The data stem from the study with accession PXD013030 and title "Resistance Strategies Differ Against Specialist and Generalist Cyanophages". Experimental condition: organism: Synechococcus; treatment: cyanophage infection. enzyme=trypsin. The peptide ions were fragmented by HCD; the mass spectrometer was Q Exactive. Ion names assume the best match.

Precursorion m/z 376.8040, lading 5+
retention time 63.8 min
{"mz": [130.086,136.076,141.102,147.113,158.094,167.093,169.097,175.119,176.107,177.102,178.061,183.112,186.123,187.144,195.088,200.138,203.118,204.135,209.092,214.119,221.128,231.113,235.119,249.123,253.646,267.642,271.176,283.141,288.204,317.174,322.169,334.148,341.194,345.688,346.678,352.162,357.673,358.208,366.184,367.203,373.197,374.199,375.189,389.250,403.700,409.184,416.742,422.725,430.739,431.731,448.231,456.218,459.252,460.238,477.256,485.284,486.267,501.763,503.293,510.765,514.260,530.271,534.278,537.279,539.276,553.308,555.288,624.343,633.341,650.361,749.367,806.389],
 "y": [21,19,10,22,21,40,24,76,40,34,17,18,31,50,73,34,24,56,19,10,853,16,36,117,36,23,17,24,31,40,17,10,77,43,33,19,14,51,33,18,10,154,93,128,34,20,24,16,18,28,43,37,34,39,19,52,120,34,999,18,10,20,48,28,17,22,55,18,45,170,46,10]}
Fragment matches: 130.09 (y1-NH3) | 147.11 (y1) | 186.12 (y2-H2O) | 204.14 (y2) | 267.64 (b4(2+)) | 283.14 (b2-NH3) | 317.17 (b5(2+)) | 341.19 (y3) | 346.68 (y6(2+)) | 352.16 (internal HVD) | 366.18 (y7-H2O(2+)) | 373.20 (precursor-H2O(5+)) | 374.20 (b6(2+)) | 375.19 (y7(2+)) | 409.18 (internal GHVD) | 422.73 (y8-H2O(2+)) | 430.74 (b7(2+)) | 431.73 (y8(2+)) | 448.23 (internal PHVN) | 456.22 (y4) | 459.25 (b8(2+)) | 501.76 (y10-H2O(2+)) | 510.77 (y10(2+)) | 534.28 (b4) | 537.28 (y5-H2O) | 555.29 (y5) | 633.34 (b5) | 749.37 (y7)
Peptide call: (+57.02)-NKPHVNIGTIGHVDHGK (0.60) or NK(+57.02)PHVNIGTIGHVDHGK (0.05)
Too few site-determining ions to place the modification firmly.
Measured neutral mass: 1878.984 Da